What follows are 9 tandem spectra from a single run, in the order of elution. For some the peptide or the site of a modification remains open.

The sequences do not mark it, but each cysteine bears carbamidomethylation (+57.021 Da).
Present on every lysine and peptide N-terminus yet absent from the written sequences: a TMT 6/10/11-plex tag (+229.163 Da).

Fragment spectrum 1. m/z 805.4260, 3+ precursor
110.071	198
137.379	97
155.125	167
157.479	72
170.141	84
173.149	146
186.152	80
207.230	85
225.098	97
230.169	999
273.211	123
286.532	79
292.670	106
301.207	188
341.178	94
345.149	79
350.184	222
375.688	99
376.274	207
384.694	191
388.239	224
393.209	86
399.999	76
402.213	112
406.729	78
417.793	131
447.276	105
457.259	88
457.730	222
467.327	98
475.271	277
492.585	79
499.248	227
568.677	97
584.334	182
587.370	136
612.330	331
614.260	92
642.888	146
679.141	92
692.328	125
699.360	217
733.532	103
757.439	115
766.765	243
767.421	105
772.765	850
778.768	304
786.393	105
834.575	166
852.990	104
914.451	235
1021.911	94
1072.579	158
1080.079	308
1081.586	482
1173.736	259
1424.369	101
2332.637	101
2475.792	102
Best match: ASSHSSQTQGGGS[Phospho]VTKK (0.90); alternatively ASSHSSQT[Phospho]QGGGSVTKK (0.10)
Formula: C89[13C]12H172N26[15N]3O36P
Neutral mass: 2413.256 Da
Peaks accounted for, taking the likeliest candidate: 110.071 immonium H | 225.098 internal-SH | 230.169 intact tag | 273.211 a1 | 301.207 b1 | 341.178 b5-H2O++ | 350.184 b5++ | 376.274 y1 | 384.694 b6-H2O++ | 388.239 b2 | 417.793 y3++ | 447.276 a3 | 457.259 b3-H2O | 457.730 b7++ | 467.327 y4++ | 475.271 b3 | 499.248 b8-H2O++ | 584.334 a4 | 587.370 y8-H3PO4++ | 612.330 b4 | 692.328 b13-H3PO4++ | 699.360 b5 | 733.532 y2 | 772.765 precursor-H3PO4+++ | 786.393 b6 | 834.575 y3 | 852.990 y13-H3PO4++ | 914.451 b7 | 1173.736 y8-H3PO4

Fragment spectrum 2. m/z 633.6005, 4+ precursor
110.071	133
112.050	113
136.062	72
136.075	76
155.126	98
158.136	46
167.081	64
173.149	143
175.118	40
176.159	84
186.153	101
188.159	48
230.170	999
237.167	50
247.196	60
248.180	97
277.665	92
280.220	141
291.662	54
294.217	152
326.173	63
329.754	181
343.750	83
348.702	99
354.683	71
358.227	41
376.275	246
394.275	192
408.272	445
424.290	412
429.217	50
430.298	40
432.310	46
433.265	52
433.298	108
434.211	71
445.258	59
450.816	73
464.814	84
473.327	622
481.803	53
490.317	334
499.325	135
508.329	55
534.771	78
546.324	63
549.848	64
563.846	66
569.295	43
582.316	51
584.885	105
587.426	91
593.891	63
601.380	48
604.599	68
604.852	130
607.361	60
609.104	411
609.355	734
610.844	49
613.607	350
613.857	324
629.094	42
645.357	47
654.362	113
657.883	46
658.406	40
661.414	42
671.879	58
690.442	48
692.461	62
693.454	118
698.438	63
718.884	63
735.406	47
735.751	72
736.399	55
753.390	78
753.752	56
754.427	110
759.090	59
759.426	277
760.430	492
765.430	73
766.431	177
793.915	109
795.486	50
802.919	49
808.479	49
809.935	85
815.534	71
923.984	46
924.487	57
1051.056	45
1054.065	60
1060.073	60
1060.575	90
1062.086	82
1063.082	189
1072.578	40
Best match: KVELS[Phospho]ESEEDKGGK (0.98)
Formula: C95[13C]16H188N21[15N]4O38P
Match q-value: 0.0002
Neutral mass: 2530.373 Da
Peaks accounted for: 230.170 intact tag | 294.217 b1++ | 343.750 b2++ | 376.275 y1 | 408.272 b3++ | 424.290 y4++ | 433.298 y2 | 464.814 b4++ | 481.803 y5++ | 490.317 y3 | 499.325 b5-H3PO4++ | 546.324 y6++ | 563.846 b6-H3PO4++ | 587.426 b1 | 607.361 b7-H3PO4++ | 609.104 precursor-H3PO4++++ | 609.355 precursor-H3PO4++++ isotope | 610.844 y7++ | 629.094 precursor-H2O++++ | 645.357 y8-H2O++ | 654.362 y8++ | 671.879 b8-H3PO4++ | 718.884 y9++ | 736.399 b9-H3PO4++ | 753.390 y10-H3PO4++ | 793.915 b10-H3PO4++ | 809.935 y11-H3PO4++ | 815.534 b3 | 923.984 y13-H3PO4++ | 924.487 y13-H3PO4++ isotope

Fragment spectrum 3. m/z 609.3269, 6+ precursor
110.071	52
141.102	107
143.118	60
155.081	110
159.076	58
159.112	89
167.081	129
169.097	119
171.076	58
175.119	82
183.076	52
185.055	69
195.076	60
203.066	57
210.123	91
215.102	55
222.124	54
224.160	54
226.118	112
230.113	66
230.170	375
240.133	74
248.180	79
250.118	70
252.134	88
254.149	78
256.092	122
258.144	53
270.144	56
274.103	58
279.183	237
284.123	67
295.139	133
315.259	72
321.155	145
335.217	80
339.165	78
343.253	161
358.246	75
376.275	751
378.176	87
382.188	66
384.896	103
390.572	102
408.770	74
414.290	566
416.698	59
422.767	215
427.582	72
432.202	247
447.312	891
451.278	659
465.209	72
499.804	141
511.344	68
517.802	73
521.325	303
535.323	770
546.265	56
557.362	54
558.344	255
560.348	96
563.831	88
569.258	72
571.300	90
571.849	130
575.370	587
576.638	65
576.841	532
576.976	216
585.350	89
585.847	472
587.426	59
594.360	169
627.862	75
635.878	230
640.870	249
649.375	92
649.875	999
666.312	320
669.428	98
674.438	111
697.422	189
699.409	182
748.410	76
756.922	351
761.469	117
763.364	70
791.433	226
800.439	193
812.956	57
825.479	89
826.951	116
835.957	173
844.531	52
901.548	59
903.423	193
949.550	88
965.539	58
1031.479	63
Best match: KQEGPATQVDSAVGTLPATS[Phospho]PQSTSVQAK (0.55); alternatively KQEGPATQVDSAVGT[Phospho]LPATSPQSTSVQAK (0.20); alternatively KQEGPATQVDSAVGTLPAT[Phospho]SPQSTSVQAK (0.10)
Neutral mass: 3649.918 Da
Peaks accounted for, taking the likeliest candidate: 141.102 internal-PA-CO | 155.081 internal-GP | 159.076 internal-SA | 169.097 internal-PA | 185.055 internal-DS-H2O | 203.066 internal-DS | 215.102 internal-VD | 224.160 y2++ | 226.118 internal-PQ | 230.113 internal-TQ | 230.170 intact tag | 240.133 internal-SAV-H2O | 252.134 internal-PAT-H2O | 256.092 internal-DSA-H2O | 258.144 internal-SAV | 270.144 internal-PAT | 274.103 internal-DSA | 284.123 internal-EGP | 358.246 b2++ | 376.275 y1 | 422.767 b3++ | 447.312 y2 | 451.278 b4++ | 499.804 b5++ | 535.323 b6++ | 557.362 y3-H2O | 558.344 y3-NH3 | 575.370 y3 | 576.841 b7-H2O++ | 585.847 b7++ | 587.426 b1 | 640.870 b8-H2O++ | 649.875 b8++ | 674.438 y4 | 699.409 b9++ | 748.410 b10-NH3++ | 756.922 b10++ | 761.469 y5 | 791.433 b11-H2O++ | 800.439 b11++ | 826.951 b12-H2O++ | 835.957 b12++ | 844.531 b3 | 901.548 b4 | 949.550 y7

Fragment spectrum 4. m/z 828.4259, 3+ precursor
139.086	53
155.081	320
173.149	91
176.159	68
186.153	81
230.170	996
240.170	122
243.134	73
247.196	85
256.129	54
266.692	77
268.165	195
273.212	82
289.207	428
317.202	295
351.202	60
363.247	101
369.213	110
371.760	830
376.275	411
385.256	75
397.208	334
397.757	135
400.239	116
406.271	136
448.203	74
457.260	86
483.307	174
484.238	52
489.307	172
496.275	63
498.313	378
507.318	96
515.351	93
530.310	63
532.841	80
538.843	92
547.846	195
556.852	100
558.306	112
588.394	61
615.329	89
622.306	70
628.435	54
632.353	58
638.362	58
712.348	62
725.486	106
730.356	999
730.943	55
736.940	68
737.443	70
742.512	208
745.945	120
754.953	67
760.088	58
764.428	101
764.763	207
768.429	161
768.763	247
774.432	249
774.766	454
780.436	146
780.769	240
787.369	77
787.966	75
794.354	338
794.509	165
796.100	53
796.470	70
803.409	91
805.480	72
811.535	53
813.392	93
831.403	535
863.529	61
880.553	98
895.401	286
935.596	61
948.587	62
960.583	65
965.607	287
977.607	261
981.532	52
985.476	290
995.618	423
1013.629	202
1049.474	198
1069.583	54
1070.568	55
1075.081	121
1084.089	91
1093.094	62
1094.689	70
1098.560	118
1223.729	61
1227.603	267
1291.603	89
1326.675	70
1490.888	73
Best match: SM[Oxidation]GTGDTPGLEVPSS[Phospho]PLRK (0.98)
Formula: C97[13C]8H178N25[15N]2O37PS
Neutral mass: 2482.256 Da
Peaks accounted for: 230.170 intact tag | 256.129 internal-TPG | 266.692 y2++ | 268.165 internal-PGL | 289.207 a1 | 317.202 b1 | 363.247 y4-NH3++ | 369.213 internal-TPGL | 371.760 y4++ | 376.275 y1 | 397.208 internal-PGLE | 400.239 b2-CH4SO | 406.271 y5-H3PO4++ | 457.260 b3-CH4SO | 496.275 internal-PGLEV | 498.313 y7-H3PO4++ | 515.351 y2-NH3 | 547.846 y8-H3PO4++ | 558.306 b4-CH4SO | 615.329 b5-CH4SO | 622.306 b4 | 628.435 y3-NH3 | 725.486 y4-NH3 | 730.356 b6-CH4SO | 742.512 y4 | 745.945 y12-H3PO4++ | 794.354 b6 | 796.470 y13-H3PO4++ | 811.535 y5-H3PO4 | 831.403 b7-CH4SO | 895.401 b7 | 985.476 b9-CH4SO | 995.618 y7-H3PO4 | 1049.474 b9 | 1094.689 y8-H3PO4 | 1098.560 b10-CH4SO | 1223.729 y9-H3PO4 | 1227.603 b11-CH4SO | 1291.603 b11 | 1326.675 b12-CH4SO | 1490.888 y12-H3PO4

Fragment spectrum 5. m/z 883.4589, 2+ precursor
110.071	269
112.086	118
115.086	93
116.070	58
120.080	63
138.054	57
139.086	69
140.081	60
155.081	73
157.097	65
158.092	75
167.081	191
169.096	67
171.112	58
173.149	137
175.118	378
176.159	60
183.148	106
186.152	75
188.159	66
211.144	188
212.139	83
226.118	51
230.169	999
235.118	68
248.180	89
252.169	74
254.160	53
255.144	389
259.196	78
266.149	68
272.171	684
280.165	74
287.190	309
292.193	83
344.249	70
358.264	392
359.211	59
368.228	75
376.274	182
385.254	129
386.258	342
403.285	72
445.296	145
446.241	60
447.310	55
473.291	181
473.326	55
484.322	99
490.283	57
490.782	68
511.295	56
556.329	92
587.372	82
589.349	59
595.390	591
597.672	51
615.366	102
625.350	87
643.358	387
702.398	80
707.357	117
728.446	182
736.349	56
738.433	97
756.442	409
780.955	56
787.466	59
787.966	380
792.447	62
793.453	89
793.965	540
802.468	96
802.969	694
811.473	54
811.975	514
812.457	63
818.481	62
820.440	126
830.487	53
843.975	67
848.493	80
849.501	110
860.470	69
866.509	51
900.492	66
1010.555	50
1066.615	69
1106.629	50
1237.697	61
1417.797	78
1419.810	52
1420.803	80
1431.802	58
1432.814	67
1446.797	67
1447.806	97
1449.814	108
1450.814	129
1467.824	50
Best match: GVSM[Oxidation]SLPSS[Phospho]PLLPR (0.85); alternatively GVSM[Oxidation]SLPS[Phospho]SPLLPR (0.15)
Formula: C71[13C]4H130N18[15N]O25PS
Neutral mass: 1764.903 Da
Peaks accounted for, taking the likeliest candidate: 112.086 immonium R-NH3 | 158.092 y1-NH3 | 175.118 y1 | 230.169 intact tag | 254.160 y2-H2O | 255.144 y2-NH3 | 259.196 a1 | 272.171 y2 | 287.190 b1 | 358.264 a2 | 368.228 y3-NH3 | 385.254 y3 | 386.258 b2 | 445.296 a3 | 473.291 b3 | 556.329 b4-CH4SO | 595.390 y5 | 643.358 b5-CH4SO | 707.357 b5 | 756.442 b6-CH4SO | 792.447 a6 | 820.440 b6 | 848.493 y8-H3PO4

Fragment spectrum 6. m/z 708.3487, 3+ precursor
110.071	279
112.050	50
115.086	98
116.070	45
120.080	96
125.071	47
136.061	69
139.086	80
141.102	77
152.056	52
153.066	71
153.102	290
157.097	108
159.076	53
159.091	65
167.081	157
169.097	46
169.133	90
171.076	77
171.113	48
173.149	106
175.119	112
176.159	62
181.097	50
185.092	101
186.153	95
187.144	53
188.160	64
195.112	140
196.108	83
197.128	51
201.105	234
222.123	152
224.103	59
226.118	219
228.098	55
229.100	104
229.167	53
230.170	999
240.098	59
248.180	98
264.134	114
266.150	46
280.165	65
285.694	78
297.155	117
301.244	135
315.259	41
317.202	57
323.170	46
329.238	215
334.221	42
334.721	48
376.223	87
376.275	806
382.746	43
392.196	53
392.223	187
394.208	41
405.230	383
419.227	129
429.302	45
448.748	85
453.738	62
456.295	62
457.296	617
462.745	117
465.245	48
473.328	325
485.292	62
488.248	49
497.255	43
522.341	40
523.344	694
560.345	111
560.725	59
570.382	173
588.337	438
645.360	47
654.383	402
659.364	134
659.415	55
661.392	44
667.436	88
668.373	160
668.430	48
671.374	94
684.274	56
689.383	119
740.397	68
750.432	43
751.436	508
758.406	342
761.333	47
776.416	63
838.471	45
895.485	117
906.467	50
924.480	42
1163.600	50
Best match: VQMTS[Phospho]PSSTGSPMFK (0.35); alternatively VQMTSPS[Phospho]STGSPMFK (0.30); alternatively VQMTSPSS[Phospho]TGSPMFK (0.20); alternatively VQMTSPSST[Phospho]GSPMFK (0.10)
Neutral mass: 2122.024 Da
Peaks accounted for, taking the likeliest candidate: 120.080 immonium F | 230.170 intact tag | 301.244 a1 | 329.238 b1 | 376.223 y4++ | 376.275 y1 | 429.302 a2 | 457.296 b2 | 523.344 y2 | 560.345 a3 | 588.337 b3 | 654.383 y3 | 661.392 a4 | 671.374 b4-H2O | 689.383 b4 | 751.436 y4 | 758.406 b5-H3PO4 | 838.471 y5 | 895.485 y6

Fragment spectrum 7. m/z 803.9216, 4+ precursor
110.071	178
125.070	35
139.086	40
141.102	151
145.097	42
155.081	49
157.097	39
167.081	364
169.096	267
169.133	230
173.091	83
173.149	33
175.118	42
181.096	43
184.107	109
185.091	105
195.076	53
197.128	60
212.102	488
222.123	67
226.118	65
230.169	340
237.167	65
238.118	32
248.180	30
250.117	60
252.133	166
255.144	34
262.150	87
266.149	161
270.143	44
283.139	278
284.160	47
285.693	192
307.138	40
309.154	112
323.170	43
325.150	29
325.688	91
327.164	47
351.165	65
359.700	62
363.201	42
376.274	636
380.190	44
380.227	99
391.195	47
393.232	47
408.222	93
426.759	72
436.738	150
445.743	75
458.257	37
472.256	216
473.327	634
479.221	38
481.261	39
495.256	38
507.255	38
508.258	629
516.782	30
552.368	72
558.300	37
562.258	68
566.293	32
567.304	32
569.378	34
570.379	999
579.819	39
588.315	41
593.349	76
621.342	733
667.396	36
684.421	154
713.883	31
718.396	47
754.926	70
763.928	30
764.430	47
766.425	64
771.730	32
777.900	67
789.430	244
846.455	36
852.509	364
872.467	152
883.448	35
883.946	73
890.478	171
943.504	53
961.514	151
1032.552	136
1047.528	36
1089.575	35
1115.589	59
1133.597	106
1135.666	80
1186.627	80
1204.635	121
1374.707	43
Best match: YDIPATAATATS[Phospho]PTPNPVPSVPANPPK (0.60); alternatively YDIPATAATATSPT[Phospho]PNPVPSVPANPPK (0.30); alternatively YDIPATAATAT[Phospho]SPTPNPVPSVPANPPK (0.05)
Neutral mass: 3211.657 Da
Peaks accounted for, taking the likeliest candidate: 141.102 internal-PA-CO | 145.097 internal-AT-CO | 155.081 internal-AT-H2O | 157.097 internal-PS-CO | 167.081 internal-PS-H2O | 169.096 internal-PA | 169.133 internal-PV-CO | 173.091 internal-AT | 184.107 internal-PN-CO | 185.091 internal-PS | 197.128 internal-PV | 212.102 internal-PN | 230.169 intact tag | 237.167 y2++ | 252.133 internal-PAT-H2O | 266.149 internal-VPS-H2O | 270.143 internal-PAT | 283.139 internal-PAN | 284.160 internal-VPS | 285.693 y3++ | 309.154 internal-PNP | 376.274 y1 | 380.190 internal-PANP | 393.232 b1 | 408.222 internal-PNPV | 426.759 y6++ | 473.327 y2 | 507.255 internal-PTPNP | 508.258 b2 | 552.368 y3-H2O | 566.293 internal-PSVPAN | 570.379 y3 | 593.349 a3 | 621.342 b3 | 667.396 y4-NH3 | 684.421 y4 | 718.396 b4 | 789.430 b5 | 852.509 y6 | 872.467 b6-H2O | 890.478 b6 | 943.504 b7-H2O | 961.514 b7 | 1032.552 b8 | 1115.589 b9-H2O | 1133.597 b9 | 1135.666 y9 | 1186.627 b10-H2O | 1204.635 b10 | 1374.707 b12-H3PO4

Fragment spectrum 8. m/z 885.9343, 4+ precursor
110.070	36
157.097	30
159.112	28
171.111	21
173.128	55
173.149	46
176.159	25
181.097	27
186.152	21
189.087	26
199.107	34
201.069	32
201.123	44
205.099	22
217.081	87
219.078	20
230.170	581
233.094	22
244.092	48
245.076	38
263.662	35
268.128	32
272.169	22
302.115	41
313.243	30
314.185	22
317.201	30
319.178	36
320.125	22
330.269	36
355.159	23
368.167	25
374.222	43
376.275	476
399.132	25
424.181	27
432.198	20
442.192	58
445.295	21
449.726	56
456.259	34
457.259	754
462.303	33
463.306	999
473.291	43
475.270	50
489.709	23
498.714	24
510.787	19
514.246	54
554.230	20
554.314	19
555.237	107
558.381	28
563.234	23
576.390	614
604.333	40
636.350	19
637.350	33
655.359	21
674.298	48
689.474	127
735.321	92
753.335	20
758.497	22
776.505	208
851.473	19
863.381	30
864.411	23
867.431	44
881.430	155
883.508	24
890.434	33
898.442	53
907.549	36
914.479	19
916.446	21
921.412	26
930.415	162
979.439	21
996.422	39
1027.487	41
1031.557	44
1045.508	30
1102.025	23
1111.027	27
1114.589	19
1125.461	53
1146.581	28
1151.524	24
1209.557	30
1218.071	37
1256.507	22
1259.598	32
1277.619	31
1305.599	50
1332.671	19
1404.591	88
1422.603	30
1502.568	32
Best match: SGT[Phospho]PTQDEMMDKPTSSSVDTMSLLSK (0.98)
Formula: C136[13C]12H250N32[15N]3O55PS3
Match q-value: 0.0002
Neutral mass: 3539.708 Da
Peaks accounted for: 171.111 internal-PT-CO | 173.128 internal-SL-CO | 181.097 internal-PT-H2O | 189.087 internal-TS | 199.107 internal-PT | 201.069 internal-MS-H2O | 201.123 internal-SL | 205.099 internal-TM-CO | 217.081 internal-DT | 219.078 internal-MS | 230.170 intact tag | 233.094 internal-TM | 244.092 internal-QD | 245.076 internal-DE | 302.115 internal-TMS-H2O | 317.201 b1 | 320.125 internal-TMS | 374.222 b2 | 376.275 y1 | 442.192 internal-PTQD | 445.295 y2-H2O | 457.259 b3-H3PO4 | 463.306 y2 | 473.291 internal-DK | 554.314 b4-H3PO4 | 555.237 b3 | 558.381 y3-H2O | 576.390 y3 | 604.333 internal-MDK | 655.359 y10++ | 689.474 y4 | 735.321 b5-H2O | 753.335 b5 | 758.497 y5-H2O | 776.505 y5 | 863.381 b6-H2O | 881.430 precursor-H2O++++ | 898.442 b7-H3PO4 | 907.549 y6 | 921.412 b12-H2O++ | 930.415 b12++ | 996.422 b7 | 1027.487 b8-H3PO4 | 1111.027 b17-H3PO4++ | 1125.461 b8 | 1209.557 b18++ | 1218.071 b19-H3PO4++ | 1256.507 b9 | 1404.591 b11-H3PO4 | 1502.568 b11

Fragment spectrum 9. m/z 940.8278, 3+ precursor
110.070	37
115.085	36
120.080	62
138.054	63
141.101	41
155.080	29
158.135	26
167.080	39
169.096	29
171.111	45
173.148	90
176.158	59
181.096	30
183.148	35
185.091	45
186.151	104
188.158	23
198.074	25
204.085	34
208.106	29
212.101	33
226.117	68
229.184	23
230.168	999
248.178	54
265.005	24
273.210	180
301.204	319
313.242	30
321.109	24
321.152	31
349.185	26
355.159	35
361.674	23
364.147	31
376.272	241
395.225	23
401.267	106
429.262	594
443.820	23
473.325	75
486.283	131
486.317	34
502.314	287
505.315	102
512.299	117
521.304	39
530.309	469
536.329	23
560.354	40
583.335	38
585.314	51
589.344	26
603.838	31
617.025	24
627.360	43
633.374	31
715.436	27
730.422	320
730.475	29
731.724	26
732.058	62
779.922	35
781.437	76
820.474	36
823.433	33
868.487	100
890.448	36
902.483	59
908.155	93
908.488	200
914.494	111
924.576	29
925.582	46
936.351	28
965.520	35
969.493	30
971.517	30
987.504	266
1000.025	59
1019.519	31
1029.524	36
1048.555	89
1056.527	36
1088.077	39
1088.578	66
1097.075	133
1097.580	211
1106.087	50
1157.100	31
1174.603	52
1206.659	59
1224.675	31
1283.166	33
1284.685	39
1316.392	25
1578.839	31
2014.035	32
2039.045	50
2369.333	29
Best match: AQTPPGPSLSGSKS[Phospho]PCPQEK (0.85); alternatively AQTPPGPSLS[Phospho]GSKSPCPQEK (0.05); alternatively AQTPPGPSLSGS[Phospho]KSPCPQEK (0.05)
Formula: C110[13C]12H202N28[15N]3O40PS
Neutral mass: 2819.462 Da
Peaks accounted for, taking the likeliest candidate: 155.080 internal-PG | 167.080 internal-PS-H2O | 185.091 internal-PS | 226.117 internal-PQ | 230.168 intact tag | 273.210 a1 | 301.204 b1 | 349.185 internal-PPGP | 355.159 internal-PQE | 376.272 y1 | 401.267 a2 | 429.262 b2 | 502.314 a3 | 505.315 y2 | 512.299 b3-H2O | 530.309 b3 | 589.344 internal-SGSK | 627.360 b4 | 633.374 y3 | 730.422 y4 | 781.437 b6 | 868.487 b14-H3PO4++ | 890.448 y5 | 908.155 precursor-H3PO4+++ | 908.488 precursor-H3PO4+++ isotope | 965.520 b8 | 969.493 y6-H2O | 971.517 y14-H3PO4++ | 987.504 y6 | 1000.025 y15-H3PO4++ | 1048.555 y16-H3PO4++ | 1056.527 y7-H3PO4 | 1097.075 y17-H3PO4++ | 1097.580 y17-H3PO4++ isotope

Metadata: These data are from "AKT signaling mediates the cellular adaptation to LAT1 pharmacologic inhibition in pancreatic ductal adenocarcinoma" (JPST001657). Sample species: Homo sapiens. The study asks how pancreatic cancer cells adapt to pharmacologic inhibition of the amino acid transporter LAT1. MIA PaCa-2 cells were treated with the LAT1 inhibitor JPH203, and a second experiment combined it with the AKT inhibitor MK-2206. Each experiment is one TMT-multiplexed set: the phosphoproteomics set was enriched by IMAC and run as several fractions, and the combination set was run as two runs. Cell lysates digested, labelled with tandem mass tags, phosphopeptides enriched by immobilized metal affinity chromatography (stepwise elution fractions); LC-MS/MS on a Q Exactive with MS2-based TMT quantitation. Protease for the digest: trypsin. Measured on Q Exactive.